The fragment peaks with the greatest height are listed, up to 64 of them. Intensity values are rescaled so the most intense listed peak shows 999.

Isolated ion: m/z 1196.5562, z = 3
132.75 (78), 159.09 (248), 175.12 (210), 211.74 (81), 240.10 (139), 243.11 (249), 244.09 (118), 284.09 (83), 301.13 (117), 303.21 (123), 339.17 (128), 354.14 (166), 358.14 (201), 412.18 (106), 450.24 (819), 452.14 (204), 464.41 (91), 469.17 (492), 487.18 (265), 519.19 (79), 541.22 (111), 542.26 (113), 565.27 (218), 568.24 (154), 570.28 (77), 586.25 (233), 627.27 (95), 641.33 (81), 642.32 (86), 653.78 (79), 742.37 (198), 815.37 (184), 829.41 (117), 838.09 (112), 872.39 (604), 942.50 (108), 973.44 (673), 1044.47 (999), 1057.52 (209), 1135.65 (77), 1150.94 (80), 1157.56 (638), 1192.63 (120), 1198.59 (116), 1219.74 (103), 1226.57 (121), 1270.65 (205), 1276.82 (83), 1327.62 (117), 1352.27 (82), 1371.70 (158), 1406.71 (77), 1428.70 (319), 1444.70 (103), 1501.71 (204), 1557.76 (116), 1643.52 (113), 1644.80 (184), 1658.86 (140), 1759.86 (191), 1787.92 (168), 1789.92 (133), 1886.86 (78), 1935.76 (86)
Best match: EGGQDVPSNKDVTSLDWN(+0.98)SEGTLLATGSYDGFAR
Match confidence: fair, 65%
Competing matches: EGGQDVPSNKDVTSLDWNSEGTLLATGSYDGFAR isolated at M+1, speculative, 30%
Precursor neutral mass: 3586.647 Da
Peak assignments, taking the likeliest candidate: y(1) +R 175.12, y(4) +GFA 450.24, y(5) +D 565.27, y(7) +SY 815.37, y(8) +G 872.39, y(9) +T 973.44, y(10) +A 1044.47, y(11) +L 1157.56, y(12) +L 1270.65, y(13) +T 1371.70, y(14) +G 1428.70, y(15) +E 1557.76, y(16) +S 1644.80, y(28)++ 1501.71, b(3) +EGG 244.09, b(5) +QD 487.18, b(6) +V 586.25, b(12) 1226.57, b(13) +T 1327.62, y(11)-H2O++ 570.28, b(4)-H2O 354.14, b(5)-H2O 469.17, b(6)-H2O 568.24, internal GGQ 243.11, internal GGQD 358.14, internal PSNKD 542.26, internal PSNKDV 641.33, imm. W 159.09

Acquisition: The sample material stems from Homo sapiens. Sample details: clinical group: histologically normal; time: fetal; material: ovary; extract: basic reversed-phase peptide fractionation; method: basic reversed-phase fractionation, LTQ Orbitrap Elite; fraction: 24. Peptides were generated by digestion with trypsin. The method of fragmentation was HCD.